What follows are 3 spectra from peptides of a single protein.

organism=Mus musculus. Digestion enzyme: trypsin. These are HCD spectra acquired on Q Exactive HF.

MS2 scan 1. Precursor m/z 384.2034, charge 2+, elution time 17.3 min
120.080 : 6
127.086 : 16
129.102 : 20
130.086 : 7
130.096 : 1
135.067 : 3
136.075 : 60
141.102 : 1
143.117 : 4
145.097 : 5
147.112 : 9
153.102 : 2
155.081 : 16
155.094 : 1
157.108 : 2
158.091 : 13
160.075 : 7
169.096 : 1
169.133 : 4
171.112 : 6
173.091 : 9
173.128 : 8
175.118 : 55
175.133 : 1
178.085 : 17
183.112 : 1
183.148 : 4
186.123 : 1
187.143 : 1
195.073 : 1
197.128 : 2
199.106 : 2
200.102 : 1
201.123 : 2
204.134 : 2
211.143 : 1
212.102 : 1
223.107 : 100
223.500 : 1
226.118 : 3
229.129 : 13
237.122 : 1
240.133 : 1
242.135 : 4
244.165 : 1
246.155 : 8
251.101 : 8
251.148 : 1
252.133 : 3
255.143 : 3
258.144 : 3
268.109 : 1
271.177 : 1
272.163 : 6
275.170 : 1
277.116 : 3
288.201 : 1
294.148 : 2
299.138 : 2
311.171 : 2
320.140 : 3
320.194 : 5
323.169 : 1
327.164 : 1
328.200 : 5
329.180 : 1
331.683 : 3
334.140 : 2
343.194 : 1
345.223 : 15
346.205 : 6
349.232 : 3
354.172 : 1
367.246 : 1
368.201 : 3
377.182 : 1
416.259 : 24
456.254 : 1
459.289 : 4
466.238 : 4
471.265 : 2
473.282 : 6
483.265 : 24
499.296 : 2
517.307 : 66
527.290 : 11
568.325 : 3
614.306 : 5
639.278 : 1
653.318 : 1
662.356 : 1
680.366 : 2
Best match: SYTAVAR
Chance of being right: 99%
Interpreted peaks: 136.075 [Imm-Y]; 143.117 [int. AV-CO]; 145.097 [int. TA-CO]; 155.081 [int. TA-H2O]; 157.108 [y1-H2O]; 158.091 [y1-NH3]; 171.112 [int. AV]; 173.091 [int. TA]; 175.118 [y1]; 223.107 [a2]; 229.129 [y2-NH3]; 246.155 [y2]; 251.101 [b2]; 328.200 [y3-NH3]; 331.683 [y6-H2O^2+]; 334.140 [b3-H2O]; 343.194 [int. TAVA]; 345.223 [y3]; 416.259 [y4]; 499.296 [y5-H2O]; 517.307 [y5]; 662.356 [y6-H2O]; 680.366 [y6]

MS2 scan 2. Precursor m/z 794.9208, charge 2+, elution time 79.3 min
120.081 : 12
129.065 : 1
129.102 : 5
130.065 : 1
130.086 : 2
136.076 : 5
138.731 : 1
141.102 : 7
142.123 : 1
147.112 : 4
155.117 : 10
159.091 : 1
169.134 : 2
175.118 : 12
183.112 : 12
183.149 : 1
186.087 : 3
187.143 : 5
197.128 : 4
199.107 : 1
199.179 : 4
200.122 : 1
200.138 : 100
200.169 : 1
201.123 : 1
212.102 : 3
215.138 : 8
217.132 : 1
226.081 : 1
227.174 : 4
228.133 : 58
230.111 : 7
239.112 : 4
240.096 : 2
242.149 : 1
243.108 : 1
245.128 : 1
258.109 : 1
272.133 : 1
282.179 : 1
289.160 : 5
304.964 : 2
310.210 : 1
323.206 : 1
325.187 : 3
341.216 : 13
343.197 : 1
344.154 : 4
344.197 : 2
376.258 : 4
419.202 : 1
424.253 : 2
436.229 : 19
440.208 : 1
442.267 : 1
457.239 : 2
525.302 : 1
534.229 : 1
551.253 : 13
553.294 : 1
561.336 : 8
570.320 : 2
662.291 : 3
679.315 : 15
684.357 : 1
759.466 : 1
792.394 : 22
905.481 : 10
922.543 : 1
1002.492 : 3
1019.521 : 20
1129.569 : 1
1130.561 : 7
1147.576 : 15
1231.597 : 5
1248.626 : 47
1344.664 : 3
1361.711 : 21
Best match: NIITQNLLQDFNR
Chance of being right: 99%
Interpreted peaks: 120.081 [Imm-F]; 175.118 [y1]; 187.143 [int. IT-CO]; 197.128 [int. IT-H2O]; 199.179 [int. II-CO]; 200.138 [a2]; 212.102 [int. TQ-H2O]; 215.138 [int. IT]; 227.174 [int. II]; 228.133 [b2]; 230.111 [int. TQ]; 242.149 [int. LQ]; 243.108 [int. QN]; 272.133 [y2-NH3]; 289.160 [y2]; 323.206 [b3-H2O]; 325.187 [int. ITQ-H2O]; 341.216 [b3]; 343.197 [int. ITQ]; 344.154 [int. TQN]; 419.202 [y3-NH3]; 424.253 [b4-H2O]; 436.229 [y3]; 442.267 [b4]; 457.239 [int. ITQN]; 534.229 [y4-NH3]; 551.253 [y4]; 553.294 [b5-NH3]; 570.320 [b5]; 662.291 [y5-NH3]; 679.315 [y5]; 684.357 [b6]; 792.394 [y6]; 905.481 [y7]; 1002.492 [y8-NH3]; 1019.521 [y8]; 1129.569 [y9-H2O]; 1130.561 [y9-NH3]; 1147.576 [y9]; 1231.597 [y10-NH3]; 1248.626 [y10]; 1361.711 [y11]

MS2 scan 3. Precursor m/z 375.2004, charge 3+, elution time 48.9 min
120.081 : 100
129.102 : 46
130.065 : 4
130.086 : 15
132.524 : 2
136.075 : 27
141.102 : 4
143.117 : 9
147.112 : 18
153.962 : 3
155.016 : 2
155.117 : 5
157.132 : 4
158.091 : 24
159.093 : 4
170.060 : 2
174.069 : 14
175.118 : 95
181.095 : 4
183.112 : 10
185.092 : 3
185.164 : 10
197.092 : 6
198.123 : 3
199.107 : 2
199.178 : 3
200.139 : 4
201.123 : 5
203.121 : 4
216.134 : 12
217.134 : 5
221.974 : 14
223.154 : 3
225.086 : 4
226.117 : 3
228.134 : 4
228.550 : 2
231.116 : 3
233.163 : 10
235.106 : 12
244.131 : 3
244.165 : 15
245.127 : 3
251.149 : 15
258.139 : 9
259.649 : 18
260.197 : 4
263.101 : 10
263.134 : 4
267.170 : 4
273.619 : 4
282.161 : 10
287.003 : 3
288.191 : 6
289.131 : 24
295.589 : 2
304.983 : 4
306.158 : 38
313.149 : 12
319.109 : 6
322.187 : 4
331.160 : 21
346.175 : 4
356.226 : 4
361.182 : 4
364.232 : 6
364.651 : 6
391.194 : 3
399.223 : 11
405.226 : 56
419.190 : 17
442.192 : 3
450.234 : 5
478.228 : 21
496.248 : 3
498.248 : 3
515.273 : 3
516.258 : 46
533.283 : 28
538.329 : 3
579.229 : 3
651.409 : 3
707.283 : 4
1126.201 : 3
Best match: SKDFLQVMR
Chance of being right: 98%
Interpreted peaks: 120.081 [Imm-F]; 158.091 [y1-NH3]; 159.093 [y1-NH3 isotope]; 175.118 [y1]; 198.123 [b2-H2O]; 199.107 [b2-NH3]; 200.139 [int. QV-CO]; 203.121 [int. VM-CO]; 216.134 [b2]; 228.134 [int. QV]; 231.116 [int. VM]; 235.106 [int. DF-CO]; 263.101 [int. DF]; 289.131 [y2-NH3]; 306.158 [y2]; 313.149 [b3-H2O]; 331.160 [b3]; 391.194 [int. KDF]; 405.226 [y3]; 450.234 [a4]; 478.228 [b4]; 515.273 [y4-H2O]; 516.258 [y4-NH3]; 533.283 [y4]

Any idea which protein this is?
DNA-dependent protein kinase catalytic subunit (Prkdc, P97313).